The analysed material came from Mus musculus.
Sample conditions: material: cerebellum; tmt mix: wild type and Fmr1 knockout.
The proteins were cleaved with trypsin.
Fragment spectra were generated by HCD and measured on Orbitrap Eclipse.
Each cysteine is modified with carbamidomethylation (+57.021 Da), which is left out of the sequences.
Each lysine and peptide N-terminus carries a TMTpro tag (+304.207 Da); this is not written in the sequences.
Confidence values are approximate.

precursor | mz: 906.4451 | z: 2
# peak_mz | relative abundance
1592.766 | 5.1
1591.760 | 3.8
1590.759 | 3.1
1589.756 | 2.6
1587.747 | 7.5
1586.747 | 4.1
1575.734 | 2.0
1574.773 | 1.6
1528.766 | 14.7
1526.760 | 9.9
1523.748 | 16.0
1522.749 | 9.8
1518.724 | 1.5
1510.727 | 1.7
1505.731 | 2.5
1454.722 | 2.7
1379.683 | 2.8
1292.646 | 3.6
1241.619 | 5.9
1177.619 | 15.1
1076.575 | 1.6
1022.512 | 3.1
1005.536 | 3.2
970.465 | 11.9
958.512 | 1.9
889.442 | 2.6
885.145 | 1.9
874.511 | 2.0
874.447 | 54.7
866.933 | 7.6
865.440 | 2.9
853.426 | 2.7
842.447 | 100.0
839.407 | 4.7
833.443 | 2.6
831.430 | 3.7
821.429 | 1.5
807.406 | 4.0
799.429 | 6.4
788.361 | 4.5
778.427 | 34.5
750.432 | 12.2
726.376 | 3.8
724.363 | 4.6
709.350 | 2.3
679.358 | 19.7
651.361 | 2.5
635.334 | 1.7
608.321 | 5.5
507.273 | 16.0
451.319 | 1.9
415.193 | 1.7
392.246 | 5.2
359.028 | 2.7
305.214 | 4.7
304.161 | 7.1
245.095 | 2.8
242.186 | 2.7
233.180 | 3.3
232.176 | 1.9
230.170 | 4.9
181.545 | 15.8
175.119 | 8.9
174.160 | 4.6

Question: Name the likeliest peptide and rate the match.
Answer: SDTAVPM(+15.99)PLM(+15.99)EER, probability 0.99

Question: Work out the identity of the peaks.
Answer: 874.447 = p-CH4SO^2, 778.427 = b5, 679.358 = b4, 507.273 = b2, 750.432 = a5, 970.465 = y8-CH4SO, 175.119 = y1, 304.161 = y2, 1241.619 = y11-CH4SO, 608.321 = b3, 392.246 = b1, 305.214 = tag ion, 726.376 = y6-CH4SO, 1022.512 = b7, 1379.683 = b10, 651.361 = a4, 958.512 = b7-CH4SO, 415.193 = y3-H2O